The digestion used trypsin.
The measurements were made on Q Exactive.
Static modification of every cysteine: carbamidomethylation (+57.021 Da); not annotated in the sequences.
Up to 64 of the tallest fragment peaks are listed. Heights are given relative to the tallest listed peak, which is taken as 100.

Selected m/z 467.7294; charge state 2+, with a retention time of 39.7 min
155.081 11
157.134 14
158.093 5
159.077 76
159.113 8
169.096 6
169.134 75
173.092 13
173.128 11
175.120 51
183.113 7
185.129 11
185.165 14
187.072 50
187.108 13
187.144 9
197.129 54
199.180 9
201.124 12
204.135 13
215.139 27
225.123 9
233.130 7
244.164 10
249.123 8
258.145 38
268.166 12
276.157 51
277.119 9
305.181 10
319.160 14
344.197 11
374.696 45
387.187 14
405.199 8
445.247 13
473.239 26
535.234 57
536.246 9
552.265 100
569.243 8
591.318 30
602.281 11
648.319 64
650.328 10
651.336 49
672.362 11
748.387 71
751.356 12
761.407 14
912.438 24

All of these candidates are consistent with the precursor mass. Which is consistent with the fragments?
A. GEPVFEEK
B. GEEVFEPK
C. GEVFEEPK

GEPVFEEK, listed as A. Matching b and y ions: 7 for A, 4 for B and 4 for C.

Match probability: 98%
Assigned peaks:
a2 159.077
internal-PV-CO 169.134
b2 187.072
internal-PV 197.129
internal-FE-CO 249.123
y2-H2O 258.145
y2 276.157
internal-FE 277.119
internal-PVF 344.197
y6++ 374.696
y3-H2O 387.187
y3 405.199
internal-EPVF 473.239
y4-NH3 535.234
y4 552.265
internal-PVFEE 602.281
y5 651.336
y6 748.387